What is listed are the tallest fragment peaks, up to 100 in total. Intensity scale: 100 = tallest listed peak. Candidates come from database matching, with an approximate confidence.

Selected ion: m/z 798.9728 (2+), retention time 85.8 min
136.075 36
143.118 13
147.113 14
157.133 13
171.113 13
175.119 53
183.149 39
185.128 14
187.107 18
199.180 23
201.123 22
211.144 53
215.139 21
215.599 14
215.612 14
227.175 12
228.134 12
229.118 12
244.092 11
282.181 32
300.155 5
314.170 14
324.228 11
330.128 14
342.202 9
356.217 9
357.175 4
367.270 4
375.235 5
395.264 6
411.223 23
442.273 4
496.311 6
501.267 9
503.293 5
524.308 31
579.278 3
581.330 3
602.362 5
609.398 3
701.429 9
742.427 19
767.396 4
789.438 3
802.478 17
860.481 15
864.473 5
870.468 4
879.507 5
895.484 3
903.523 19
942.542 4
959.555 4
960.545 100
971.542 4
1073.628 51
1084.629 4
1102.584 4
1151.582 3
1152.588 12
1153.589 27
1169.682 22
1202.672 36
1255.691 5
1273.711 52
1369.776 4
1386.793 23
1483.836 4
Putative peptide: IPLAELGTTVVQSIR
Confidence: very high
Modifications: none | Chemical formula: C71H125N19O22 | Mass error: +4.0 ppm | Matched intensity: 67% | Bonds covered: 13 of 14 | Residues whose order the peaks leave open: S13-I14
Fragment matches:
143.118,LG-CO internal
157.133,LA-CO internal
171.113,LG internal
175.119,y1
183.149,a2
185.128,LA internal
201.123,TV internal
211.144,b2
228.134,VQ internal
282.181,PLA internal
300.155,ELG internal
314.170,LAE internal
324.228,b3
367.270,a4
375.235,y3
395.264,b4
411.223,PLAE internal
496.311,a5
503.293,y4
524.308,b5
581.330,PLAELG internal
602.362,y5
701.429,y6
742.427,y14^2
802.478,y7
903.523,y8
942.542,y9-H2O
960.545,y9
1073.628,y10
1202.672,y11
1255.691,y12-H2O
1273.711,y12
1369.776,y13-NH3
1386.793,y13
1483.836,y14

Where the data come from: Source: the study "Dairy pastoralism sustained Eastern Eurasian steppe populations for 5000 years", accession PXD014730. Conditions of this sample: organism: Homo sapiens (ancient); material: dental calculus; extract: demineralized, SP3 protein extraction. Proteins were subjected to digestion with trypsin. Note that the instrument was Q Exactive.